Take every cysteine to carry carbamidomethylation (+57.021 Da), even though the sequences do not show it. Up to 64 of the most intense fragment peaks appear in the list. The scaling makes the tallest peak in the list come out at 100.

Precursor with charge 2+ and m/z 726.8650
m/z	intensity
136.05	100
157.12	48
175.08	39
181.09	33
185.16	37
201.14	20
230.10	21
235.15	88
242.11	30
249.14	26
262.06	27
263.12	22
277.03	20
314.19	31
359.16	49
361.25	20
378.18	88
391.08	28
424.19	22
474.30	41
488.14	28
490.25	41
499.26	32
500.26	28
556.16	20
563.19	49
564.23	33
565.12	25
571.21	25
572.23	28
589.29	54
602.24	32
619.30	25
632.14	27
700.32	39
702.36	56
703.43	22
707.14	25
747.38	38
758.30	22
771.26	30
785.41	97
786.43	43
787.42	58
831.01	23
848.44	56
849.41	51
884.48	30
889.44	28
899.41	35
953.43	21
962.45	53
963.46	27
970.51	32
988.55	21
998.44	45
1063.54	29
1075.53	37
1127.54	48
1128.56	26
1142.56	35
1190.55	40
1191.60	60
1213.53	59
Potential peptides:
1) VYDLNTQEEITK [near certain, 99%]
PTMs: none
Formula: C63H101N15O24
Theoretical neutral mass: 1451.7144 Da
Bond coverage: 8 of 11
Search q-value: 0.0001
Protein: Stress protein (Tery_5063, Q10UV7)
Residues: 132-143
Organism: Trichodesmium erythraeum
Stretches of unproven order: V1-Y2, I10-K12
Peak assignments:
136.05: imm. Y
235.15: a2
378.18: b3
848.44: y7
962.45: y8
490.25: y4
1190.55: y10
747.38: y6
1075.53: y9
963.46: b8
619.30: y5
263.12: b2
230.10: y2-H2O
361.25: y3

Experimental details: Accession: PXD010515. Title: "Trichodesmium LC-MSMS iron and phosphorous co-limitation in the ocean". The biological source of the sample is Trichodesmium erythraeum IMS101. Sample conditions: strain: IMS101. The protein sample was treated with trypsin for digestion. What were the spectra measured on? Orbitrap Fusion. MS2 resolution: low (0.5 m/z tolerance).